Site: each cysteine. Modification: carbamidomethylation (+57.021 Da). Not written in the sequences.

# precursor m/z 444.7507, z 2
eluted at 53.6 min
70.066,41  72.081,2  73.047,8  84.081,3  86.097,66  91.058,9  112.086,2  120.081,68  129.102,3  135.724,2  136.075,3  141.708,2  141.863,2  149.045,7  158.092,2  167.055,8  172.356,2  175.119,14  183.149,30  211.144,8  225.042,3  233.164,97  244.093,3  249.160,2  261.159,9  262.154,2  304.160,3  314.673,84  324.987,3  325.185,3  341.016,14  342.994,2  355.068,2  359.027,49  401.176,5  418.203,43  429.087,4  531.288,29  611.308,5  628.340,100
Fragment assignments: 175.12: y1; 304.16: y2; 418.20: y3; 531.29: y4; 628.34: y5; 314.67: y5++; 261.16: b2; 158.09: y1-NH3; 401.18: y3-NH3; 611.31: y5-NH3; 233.16: a2; 183.15: IP-CO internal; 211.14: IP internal; 244.09: NE internal; 325.19: PIN internal; 70.07: Imm-P; 86.10: Imm-L/I; 112.09: Imm-R-NH3; 120.08: Imm-F
Sequence: FIPINER, probability 99%
Calculated mass: 887.4865 Da | Precursor error: +0.4 ppm | Backbone bonds with an ion: 5 of 6 | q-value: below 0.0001 | Protein: Citrate synthase (BATR1942_12355, A0ABM5LZZ4) | Measured neutral mass: 887.487 Da

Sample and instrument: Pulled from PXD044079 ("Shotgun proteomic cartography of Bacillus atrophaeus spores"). The sample is from Bacillus atrophaeus ATCC 9372. Sample conditions: strain: ATCC 9372; material: spores; extract: SDS-PAGE single band, trypsin digest. Peptides were produced with trypsin as the protease. MS/MS acquired on Q Exactive HF.